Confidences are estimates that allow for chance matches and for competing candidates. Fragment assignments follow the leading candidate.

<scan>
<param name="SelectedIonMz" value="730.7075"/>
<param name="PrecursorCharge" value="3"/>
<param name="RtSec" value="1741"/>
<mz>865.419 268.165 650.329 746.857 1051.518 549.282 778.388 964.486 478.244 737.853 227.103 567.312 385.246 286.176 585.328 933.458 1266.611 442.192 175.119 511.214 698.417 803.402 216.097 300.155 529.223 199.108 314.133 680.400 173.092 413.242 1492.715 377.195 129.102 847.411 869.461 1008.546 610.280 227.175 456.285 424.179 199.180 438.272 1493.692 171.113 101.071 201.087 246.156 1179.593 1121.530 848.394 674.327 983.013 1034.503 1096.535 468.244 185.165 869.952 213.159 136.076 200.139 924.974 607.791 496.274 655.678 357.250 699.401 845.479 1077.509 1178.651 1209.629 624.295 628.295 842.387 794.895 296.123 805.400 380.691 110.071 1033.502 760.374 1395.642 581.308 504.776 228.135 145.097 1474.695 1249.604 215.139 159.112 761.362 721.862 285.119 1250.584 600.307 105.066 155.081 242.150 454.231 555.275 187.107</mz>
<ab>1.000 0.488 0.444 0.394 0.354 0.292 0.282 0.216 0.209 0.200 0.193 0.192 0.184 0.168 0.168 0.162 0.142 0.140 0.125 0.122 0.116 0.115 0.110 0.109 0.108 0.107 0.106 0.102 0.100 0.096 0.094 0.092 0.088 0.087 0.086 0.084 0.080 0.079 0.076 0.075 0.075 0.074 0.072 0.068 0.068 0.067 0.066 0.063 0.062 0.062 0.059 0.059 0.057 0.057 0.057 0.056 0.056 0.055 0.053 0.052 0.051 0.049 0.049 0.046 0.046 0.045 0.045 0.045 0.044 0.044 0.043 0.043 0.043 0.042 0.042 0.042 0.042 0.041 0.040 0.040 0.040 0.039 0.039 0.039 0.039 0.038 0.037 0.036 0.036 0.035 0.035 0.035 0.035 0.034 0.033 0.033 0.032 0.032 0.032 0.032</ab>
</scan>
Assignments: 101.071: Q immonium; 145.097: a2; 155.081: b2-H2O; 159.112: int. SV-CO; 171.113: int. VA; 173.092: b2; 175.119: y1; 185.165: int. IV-CO; 187.107: int. SV; 199.108: int. PE-CO; 201.087: int. AE; 213.159: int. IV; 215.139: int. TI; 216.097: int. SQ; 227.103: int. PE; 246.156: y2; 268.165: b3-H2O; 286.176: b3; 296.123: int. PES-H2O; 300.155: int. VAE; 314.133: int. PES; 357.250: a4; 377.195: y3; 380.691: y7-H2O 2+; 385.246: b4; 413.242: int. IVAE; 438.272: b5-H2O; 442.192: int. PESQ; 456.285: b5; 478.244: y4; 529.223: int. PESQS; 549.282: y5; 567.312: b6-H2O; 585.328: b6; 628.295: int. PESQSV; 650.329: y6; 680.400: b7-H2O; 698.417: b7; 737.853: y14-H2O 2+; 746.857: y14 2+; 760.374: y7-H2O; 761.362: y7-NH3; 778.388: y7; 794.895: y15-NH3 2+; 803.402: y15 2+; 847.411: y8-H2O; 848.394: y8-NH3; 865.419: y8; 964.486: y9; 1033.502: y10-H2O; 1034.503: y10-NH3; 1051.518: y10; 1179.593: y11; 1266.611: y12; 1395.642: y13; 1474.695: y14-H2O; 1492.715: y14
Peptide: ATIVAELPESQSVSQTATMAR (0.99)
Chemical formula: C91H156N26O34S
Theoretical neutral mass: 2189.0998 Da
Error: +0.4 ppm
Explained intensity: 77%
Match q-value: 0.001
Taxon: Akkermansia muciniphila
Cleavage: one end was not made by the enzyme
Order taken from the database: A1-T2

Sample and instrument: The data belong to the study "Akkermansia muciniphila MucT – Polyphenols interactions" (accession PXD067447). Species sampled: Akkermansia muciniphila ATCC BAA-835. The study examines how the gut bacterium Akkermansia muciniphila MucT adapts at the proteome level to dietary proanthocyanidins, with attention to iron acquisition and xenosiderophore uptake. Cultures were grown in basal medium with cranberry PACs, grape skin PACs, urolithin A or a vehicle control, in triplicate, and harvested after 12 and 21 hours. The sample: strain: MucT (ATCC BAA-835); material: cells; medium: basal medium; treatment: vehicle control; time: 12 h. The peptides come from proteins digested with trypsin. MS/MS on Orbitrap Exploris 480, fragmentation by HCD.